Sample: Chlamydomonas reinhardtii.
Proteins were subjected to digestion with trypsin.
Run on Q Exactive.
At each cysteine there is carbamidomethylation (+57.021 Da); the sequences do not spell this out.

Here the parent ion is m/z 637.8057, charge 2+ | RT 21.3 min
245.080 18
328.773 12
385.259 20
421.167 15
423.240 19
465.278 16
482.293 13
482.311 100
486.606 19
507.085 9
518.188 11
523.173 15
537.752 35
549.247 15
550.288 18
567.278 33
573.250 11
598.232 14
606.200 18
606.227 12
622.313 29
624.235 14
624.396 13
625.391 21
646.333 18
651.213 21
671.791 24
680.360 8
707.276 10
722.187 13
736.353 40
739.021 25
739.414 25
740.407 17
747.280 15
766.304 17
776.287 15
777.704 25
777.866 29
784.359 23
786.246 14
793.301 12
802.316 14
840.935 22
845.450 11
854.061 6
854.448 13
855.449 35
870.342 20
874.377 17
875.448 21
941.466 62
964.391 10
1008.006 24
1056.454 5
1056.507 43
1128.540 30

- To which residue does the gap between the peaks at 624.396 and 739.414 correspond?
  Peak-to-peak difference 115.018; matches aspartate (D), residue mass 115.027.

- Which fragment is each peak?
  385.26 y3, 421.17 b4, 465.28 y4-NH3, 482.31 y4, 518.19 b5-H2O, 624.40 y6, 651.21 b6, 739.41 y7, 793.30 b8, 854.45 y8, 941.47 y9, 1056.51 y10

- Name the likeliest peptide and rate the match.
  FADSDDAAPPIR
Certainty: 0.99

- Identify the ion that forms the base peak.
  The signal at m/z 482.311 corresponds to y4, namely the last 4 residues (PPIR), charge 1+.

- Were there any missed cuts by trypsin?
  No, none.